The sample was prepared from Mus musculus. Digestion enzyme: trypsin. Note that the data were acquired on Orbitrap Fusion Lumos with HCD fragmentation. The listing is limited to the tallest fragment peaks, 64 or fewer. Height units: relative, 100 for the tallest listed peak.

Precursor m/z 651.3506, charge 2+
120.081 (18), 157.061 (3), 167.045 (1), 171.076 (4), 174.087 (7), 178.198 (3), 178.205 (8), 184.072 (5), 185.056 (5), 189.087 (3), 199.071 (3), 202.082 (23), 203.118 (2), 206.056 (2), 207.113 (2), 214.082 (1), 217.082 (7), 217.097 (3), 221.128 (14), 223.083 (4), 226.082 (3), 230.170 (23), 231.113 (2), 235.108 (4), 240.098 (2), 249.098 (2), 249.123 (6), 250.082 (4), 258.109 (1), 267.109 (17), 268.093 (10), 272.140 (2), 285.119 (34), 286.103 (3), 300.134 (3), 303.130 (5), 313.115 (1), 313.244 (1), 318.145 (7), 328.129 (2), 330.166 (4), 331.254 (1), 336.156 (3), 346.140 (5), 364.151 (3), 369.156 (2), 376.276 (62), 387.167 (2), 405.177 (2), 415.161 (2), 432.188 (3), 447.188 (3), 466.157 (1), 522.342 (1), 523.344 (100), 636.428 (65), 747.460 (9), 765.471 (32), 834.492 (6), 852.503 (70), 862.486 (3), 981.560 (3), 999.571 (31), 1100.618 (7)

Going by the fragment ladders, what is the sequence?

Converting the precursor at m/z 651.3506 (2+) to neutral mass gives 1300.687 Da.

The y ions, taken from the C-terminus, build up from water plus a proton (19.018):
y1 376.276: +357.258 = K(+229.16)
y2 523.344: +147.068 = F
y3 636.428: +113.084 = L/I
y4 765.471: +129.043 = E
y5 852.503: +87.032 = S
y6 999.571: +147.068 = F
y7 1100.618: +101.047 = T
Remainder from the last y ion to MH+: 201.08 = possibly N + S

The b ladder begins at 1.007 (a proton) and is read from the N-terminus:
b2 202.082: +201.075 = possibly N + S
b3 303.130: +101.048 = T

That gives [201.075]TFSELFK[TMT6plex]; these steps do not settle the rest. L stands for leucine or isoleucine, which have the same mass.

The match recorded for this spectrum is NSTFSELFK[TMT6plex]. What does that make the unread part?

201.075 Da is NS, whose residues add up to 201.075.
Total: 1300.687 Da calculated, 1300.687 Da from the precursor.

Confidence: 99%
Identified fragments:
120.081 imm F
171.076 ST-H2O internal
174.087 a2+
184.072 b2-H2O+
185.056 b2-NH3+
189.087 ST internal
199.071 SE-H2O internal
202.082 b2+
207.113 FS-CO internal
217.082 SE internal
217.097 FS-H2O internal
221.128 TF-CO internal
230.170 whole tag
231.113 TF-H2O internal
235.108 FS internal
249.123 TF internal
285.119 b3-H2O+
286.103 b3-NH3+
303.130 b3+
318.145 STF-H2O internal
330.166 SEL internal
336.156 STF internal
346.140 FSE-H2O internal
364.151 FSE internal
376.276 y1+
432.188 b4-H2O+
523.344 y2+
636.428 y3+
747.460 y4-H2O+
765.471 y4+
834.492 y5-H2O+
852.503 y5+
981.560 y6-H2O+
999.571 y6+
1100.618 y7+